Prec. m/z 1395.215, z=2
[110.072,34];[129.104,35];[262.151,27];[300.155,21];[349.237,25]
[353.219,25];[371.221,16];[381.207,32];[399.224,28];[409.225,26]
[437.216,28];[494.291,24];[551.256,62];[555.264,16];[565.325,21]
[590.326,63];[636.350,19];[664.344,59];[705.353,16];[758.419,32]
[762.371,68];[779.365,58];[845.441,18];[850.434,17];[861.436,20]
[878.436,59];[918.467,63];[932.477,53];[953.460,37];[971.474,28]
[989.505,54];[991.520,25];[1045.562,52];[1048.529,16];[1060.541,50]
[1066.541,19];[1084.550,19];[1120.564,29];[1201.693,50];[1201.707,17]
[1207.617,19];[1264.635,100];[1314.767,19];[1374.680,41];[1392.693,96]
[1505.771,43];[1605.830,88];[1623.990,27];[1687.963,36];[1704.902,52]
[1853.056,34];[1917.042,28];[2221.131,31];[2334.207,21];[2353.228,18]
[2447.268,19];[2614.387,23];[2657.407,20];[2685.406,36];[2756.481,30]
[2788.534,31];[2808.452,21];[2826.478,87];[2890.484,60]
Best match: ELGVLADGDTIVTIQGFAAGVGN(deam)SNTLR
Match confidence: 98%
Other possibilities: none close
Chemical formula: C120H197N33O43; Monoisotopic mass: 2788.4243 Da; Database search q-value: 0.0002
Assigned peaks: 300.155 [b3], 381.207 [b4-H2O], 399.224 [b4], 494.291 [b5-H2O], 565.325 [b6-H2O], 590.326 [y5], 705.353 [y6], 762.371 [y7], 861.436 [y8], 918.467 [y9], 953.460 [b10-H2O], 971.474 [b10], 989.505 [y10], 1060.541 [y11], 1066.541 [b11-H2O], 1084.550 [b11], 1207.617 [y12], 1264.635 [y13], 1374.680 [y14-H2O], 1392.693 [y14], 1505.771 [y15]

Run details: Protein cleavage by trypsin.